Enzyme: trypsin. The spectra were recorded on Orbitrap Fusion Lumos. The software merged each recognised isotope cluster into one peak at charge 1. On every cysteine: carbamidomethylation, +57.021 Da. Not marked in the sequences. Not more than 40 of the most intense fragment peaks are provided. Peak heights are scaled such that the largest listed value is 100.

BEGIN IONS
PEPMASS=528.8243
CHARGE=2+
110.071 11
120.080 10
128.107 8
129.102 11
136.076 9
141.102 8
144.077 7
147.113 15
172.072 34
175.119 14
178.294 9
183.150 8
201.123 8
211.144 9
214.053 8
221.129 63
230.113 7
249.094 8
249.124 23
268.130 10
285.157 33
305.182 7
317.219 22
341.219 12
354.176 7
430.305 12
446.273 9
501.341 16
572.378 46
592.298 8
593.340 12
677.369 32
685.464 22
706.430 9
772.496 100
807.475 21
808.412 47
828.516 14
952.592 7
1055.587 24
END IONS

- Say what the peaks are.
  y1+ 147.113 | y2+ 317.219 | y3+ 430.305 | y4+ 501.341 | y5+ 572.378 | y6+ 685.464 | y7+ 772.496 | b2+ 172.072 | b3+ 285.157 | y1-H2O+ 129.102 | b3-NH3+ 268.130 | b4-H2O+ 354.176 | a2+ 144.077 | internal-LS 201.123

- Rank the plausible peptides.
  NGLSLAALK[Acetyl]K (90%)

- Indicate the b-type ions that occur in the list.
  b2 and b3.

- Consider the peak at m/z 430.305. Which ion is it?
  The ion y3+ accounts for m/z 430.305: the last 3 residues (LKK), charge 1+.

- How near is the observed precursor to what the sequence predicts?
  m/z calculated: 528.8242. Resulting error: +0.1 ppm.